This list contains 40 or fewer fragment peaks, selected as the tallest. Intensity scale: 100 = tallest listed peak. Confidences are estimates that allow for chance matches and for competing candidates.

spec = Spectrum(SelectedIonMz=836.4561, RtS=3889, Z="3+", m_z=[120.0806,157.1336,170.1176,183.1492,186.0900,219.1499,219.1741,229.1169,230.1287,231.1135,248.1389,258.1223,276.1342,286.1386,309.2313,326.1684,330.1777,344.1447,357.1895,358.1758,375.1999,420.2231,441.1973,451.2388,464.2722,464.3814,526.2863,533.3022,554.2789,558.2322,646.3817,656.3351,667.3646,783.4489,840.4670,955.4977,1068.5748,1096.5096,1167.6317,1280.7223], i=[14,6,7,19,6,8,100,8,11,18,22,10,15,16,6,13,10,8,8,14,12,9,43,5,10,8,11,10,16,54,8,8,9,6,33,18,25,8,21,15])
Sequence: QFVEGLPIDDILVLDGHIIGTSR
Estimated probability: 0.99
Mods: none | Explained intensity: 59% | Bonds covered: 11 of 22
Fragment annotation: {"420.22": "y4", "533.30": "y5", "646.38": "y6", "783.45": "y7", "840.47": "y8", "955.50": "y9", "1068.57": "y10", "1167.63": "y11", "1280.72": "y12", "276.13": "b2", "375.20": "b3", "526.29": "y10-NH3^2", "258.12": "b2-H2O", "357.19": "b3-H2O", "358.18": "b3-NH3", "656.34": "b6-H2O", "1096.51": "b10-H2O", "248.14": "a2", "229.12": "int(VE)", "286.14": "int(VEG)", "326.17": "int(PID)", "344.14": "int(IDD)", "441.20": "int(PIDD)", "554.28": "int(PIDDI)", "667.36": "int(PIDDIL)", "120.08": "Imm-F"}

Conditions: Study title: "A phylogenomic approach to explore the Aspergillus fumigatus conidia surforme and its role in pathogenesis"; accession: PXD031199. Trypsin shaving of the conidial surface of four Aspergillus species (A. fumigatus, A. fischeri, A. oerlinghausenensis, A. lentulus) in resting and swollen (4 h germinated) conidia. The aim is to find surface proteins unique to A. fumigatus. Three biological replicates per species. Recorded for this sample: material: conidial surface peptides (trypsin shaving); medium: potato dextrose agar. The protease here was trypsin. For these measurements the instrument was Q Exactive HF.